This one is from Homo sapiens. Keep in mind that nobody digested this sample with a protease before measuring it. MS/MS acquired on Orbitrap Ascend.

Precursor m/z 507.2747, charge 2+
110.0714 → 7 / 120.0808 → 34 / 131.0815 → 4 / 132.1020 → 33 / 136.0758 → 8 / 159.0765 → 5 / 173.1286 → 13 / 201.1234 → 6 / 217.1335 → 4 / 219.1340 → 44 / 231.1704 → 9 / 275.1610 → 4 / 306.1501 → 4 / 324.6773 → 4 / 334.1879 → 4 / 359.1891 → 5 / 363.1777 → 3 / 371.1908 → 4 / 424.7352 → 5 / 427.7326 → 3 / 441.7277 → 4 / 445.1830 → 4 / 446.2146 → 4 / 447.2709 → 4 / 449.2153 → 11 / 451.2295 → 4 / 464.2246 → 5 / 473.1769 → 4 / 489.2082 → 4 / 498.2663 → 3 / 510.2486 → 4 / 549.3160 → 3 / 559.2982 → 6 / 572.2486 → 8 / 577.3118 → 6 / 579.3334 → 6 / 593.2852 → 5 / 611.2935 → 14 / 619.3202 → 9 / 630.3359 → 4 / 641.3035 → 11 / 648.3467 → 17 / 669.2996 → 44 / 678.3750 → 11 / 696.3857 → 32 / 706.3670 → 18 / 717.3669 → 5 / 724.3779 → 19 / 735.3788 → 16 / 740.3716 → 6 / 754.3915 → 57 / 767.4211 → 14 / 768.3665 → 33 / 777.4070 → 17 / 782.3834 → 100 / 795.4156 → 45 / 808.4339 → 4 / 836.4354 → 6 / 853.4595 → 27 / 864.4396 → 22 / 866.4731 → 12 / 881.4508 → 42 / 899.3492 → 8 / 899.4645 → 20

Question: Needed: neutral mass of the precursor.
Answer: The m/z less the proton mass (1.00728), all multiplied by 2, is 1012.535 Da.

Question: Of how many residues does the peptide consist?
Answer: Residue count: 9.

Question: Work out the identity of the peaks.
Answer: 110.07 is H immonium | 120.08 is F immonium | 132.10 is y1 | 201.12 is y2-H2O | 217.13 is a2 | 219.13 is y2 | 306.15 is b5 2+ | 363.18 is int. PQH | 424.74 is y8-H2O 2+ | 441.73 is b8 2+ | 464.22 is int. PQHT | 498.27 is precursor-H2O 2+ | 510.25 is b4 | 577.31 is int. PQHTI | 593.29 is b5-H2O | 611.29 is b5 | 648.35 is int. PQHTIA | 696.39 is a6 | 706.37 is b6-H2O | 724.38 is b6 | 767.42 is a7 | 777.41 is b7-H2O | 795.42 is b7 | 864.44 is b8-H2O | 866.47 is y8

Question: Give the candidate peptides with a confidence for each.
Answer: FPQHTIASL
Assignment confidence: very high, 99%
Further peaks fit a co-eluting peptide: IPVHDGYVL (2+, m/z 506.78): 231.17 is y2 | 447.27 is b4 | 619.32 is b6 | 782.38 is b7 | 881.45 is b8 | 899.46 is y8